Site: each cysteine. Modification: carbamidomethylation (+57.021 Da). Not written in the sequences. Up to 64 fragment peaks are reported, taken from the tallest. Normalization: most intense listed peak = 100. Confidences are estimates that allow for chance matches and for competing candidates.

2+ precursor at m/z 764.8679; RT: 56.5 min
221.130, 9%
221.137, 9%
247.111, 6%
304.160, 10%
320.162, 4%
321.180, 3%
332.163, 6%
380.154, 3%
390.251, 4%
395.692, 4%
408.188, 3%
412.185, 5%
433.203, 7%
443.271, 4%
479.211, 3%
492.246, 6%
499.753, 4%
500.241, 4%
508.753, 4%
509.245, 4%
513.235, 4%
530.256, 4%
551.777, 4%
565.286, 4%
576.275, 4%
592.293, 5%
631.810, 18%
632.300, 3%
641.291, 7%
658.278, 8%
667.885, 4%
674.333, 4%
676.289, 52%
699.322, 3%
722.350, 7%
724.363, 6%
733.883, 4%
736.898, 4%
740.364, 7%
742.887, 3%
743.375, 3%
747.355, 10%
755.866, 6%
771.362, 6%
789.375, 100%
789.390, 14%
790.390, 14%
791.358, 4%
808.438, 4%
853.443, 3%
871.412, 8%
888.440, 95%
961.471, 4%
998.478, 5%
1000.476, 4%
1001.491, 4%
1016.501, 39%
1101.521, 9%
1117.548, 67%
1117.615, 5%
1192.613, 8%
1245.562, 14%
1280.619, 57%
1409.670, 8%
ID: TFYTQVLNEEER [99%]
Elemental formula: C67H101N17O24 | Calculated monoisotopic mass: 1527.7205 Da | Mass error: +0.5 ppm | Backbone bonds with an ion: 8 of 11 | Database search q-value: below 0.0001 | Observed mass: 1527.721 Da | Order not fixed by the main ion series: T1-F2, N8-E9, E11-R12
Marked peaks: 304.16 y2+ +ER, 433.20 y3+ +E, 676.29 y5+ +NE, 789.38 y6+ +L, 888.44 y7+ +V, 1016.50 y8+ +Q, 508.75 y8++, 1117.55 y9+ +T, 1280.62 y10+ +Y, 412.19 b3+ +TFY, 513.24 b4+ +T, 641.29 b5+ +Q, 740.36 b6+ +V, 853.44 b7+ +L, 658.28 y5-H2O+, 771.36 y6-H2O+, 871.41 y7-NH3+, 499.75 y8-H2O++, 500.24 y8-NH3++, 631.81 y10-H2O++, 632.30 y10-NH3++, 1409.67 y11-H2O+, 722.35 b6-H2O+, 221.13 a2+, 755.87 parent-H2O++, 492.25 int. YTQV

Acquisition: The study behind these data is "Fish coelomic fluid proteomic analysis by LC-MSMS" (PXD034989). Proteolytic enzyme: trypsin. Analysis was carried out on timsTOF Pro.